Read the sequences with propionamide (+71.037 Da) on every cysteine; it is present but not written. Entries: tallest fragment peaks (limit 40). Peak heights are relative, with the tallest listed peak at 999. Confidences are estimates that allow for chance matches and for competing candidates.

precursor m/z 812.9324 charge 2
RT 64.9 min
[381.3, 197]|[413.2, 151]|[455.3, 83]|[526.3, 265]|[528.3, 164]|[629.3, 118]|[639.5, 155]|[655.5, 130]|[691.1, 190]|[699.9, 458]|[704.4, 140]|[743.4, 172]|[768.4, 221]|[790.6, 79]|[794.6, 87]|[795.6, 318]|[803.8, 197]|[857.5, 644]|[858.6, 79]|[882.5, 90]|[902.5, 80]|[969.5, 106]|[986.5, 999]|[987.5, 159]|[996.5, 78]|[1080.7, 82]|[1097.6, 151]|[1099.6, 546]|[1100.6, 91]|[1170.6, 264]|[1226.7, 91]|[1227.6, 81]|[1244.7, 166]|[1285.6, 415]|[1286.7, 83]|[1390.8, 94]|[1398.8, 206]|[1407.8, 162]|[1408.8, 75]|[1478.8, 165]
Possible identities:
* ILIDALENNTFYAK (confidence 99%)
Mods: none
Calculated monoisotopic mass: 1623.8508 Da
Precursor mass error: -0.4 ppm
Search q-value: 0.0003
Precursor neutral mass: 1623.850 Da
Residues whose order the peaks leave open: none
Peak labels:
381.3,y3
455.3,b4
526.3,b5
528.3,y4
629.3,y5
639.5,b6
691.1,y12-H2O^2+
699.9,y12^2+
743.4,y6
768.4,b7
857.5,y7
858.6,y7 isotope
882.5,b8
969.5,y8-NH3
986.5,y8
987.5,y8 isotope
996.5,b9
1097.6,b10
1099.6,y9
1100.6,y9 isotope
1170.6,y10
1226.7,b11-H2O
1227.6,b11-H2O isotope
1244.7,b11
1285.6,y11
1286.7,y11 isotope
1390.8,b12-NH3
1398.8,y12
1407.8,b12
1408.8,b12 isotope
1478.8,b13

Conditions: Proteins were cut into peptides with trypsin. Acquired on LTQ Orbitrap Velos with CID. Expect fragment mass errors of up to 0.5 m/z.